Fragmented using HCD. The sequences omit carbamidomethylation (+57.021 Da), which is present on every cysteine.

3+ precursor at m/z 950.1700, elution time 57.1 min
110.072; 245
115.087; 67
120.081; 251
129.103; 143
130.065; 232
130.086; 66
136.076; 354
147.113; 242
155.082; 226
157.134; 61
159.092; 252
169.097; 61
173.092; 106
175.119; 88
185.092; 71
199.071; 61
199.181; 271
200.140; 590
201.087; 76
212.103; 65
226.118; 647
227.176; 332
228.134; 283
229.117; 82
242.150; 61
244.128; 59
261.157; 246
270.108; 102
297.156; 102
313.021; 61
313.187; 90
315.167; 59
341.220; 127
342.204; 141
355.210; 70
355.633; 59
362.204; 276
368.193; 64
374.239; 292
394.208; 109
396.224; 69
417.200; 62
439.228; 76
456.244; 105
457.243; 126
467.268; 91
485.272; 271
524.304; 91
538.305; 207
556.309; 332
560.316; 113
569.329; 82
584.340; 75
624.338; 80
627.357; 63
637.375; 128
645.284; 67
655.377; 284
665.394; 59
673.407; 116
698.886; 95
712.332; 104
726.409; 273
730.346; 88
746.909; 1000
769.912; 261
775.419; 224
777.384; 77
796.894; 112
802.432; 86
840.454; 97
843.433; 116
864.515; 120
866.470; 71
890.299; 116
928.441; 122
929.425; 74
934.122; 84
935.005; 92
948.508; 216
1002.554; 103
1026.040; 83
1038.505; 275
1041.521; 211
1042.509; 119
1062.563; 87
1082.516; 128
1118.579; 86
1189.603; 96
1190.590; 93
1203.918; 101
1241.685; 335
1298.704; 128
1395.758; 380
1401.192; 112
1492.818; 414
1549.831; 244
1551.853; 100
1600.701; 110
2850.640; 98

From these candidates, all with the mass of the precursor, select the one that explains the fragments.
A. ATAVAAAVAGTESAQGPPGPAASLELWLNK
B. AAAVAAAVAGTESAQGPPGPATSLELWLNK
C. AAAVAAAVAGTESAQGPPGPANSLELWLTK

A. Matched ions (b and y): 20 for A, 8 for B and 2 for C.

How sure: 0.98
Explained peaks: 129.103: y1-18; 130.086: y1-17; 147.113: y1; 155.082: b2-18; 159.092: imm. W; 169.097: internal PA; 173.092: b2; 200.140: internal LN-28; 226.118: b3-18; 228.134: internal LN; 242.150: internal AVA; 244.128: b3; 261.157: y2; 297.156: internal GPAA; 313.187: internal AVAA; 374.239: y3; 394.208: internal PGPAA; 396.224: b5-18; 467.268: b6-18; 485.272: b6; 538.305: b7-18; 556.309: b7; 560.316: y4; 637.375: b8-18; 655.377: b8; 673.407: y5; 726.409: b9; 746.909: y14^2; 775.419: y15^2; 802.432: y6; 866.470: b11-18; 1002.554: y8; 1241.685: y11; 1298.704: y12; 1395.758: y13; 1492.818: y14; 1549.831: y15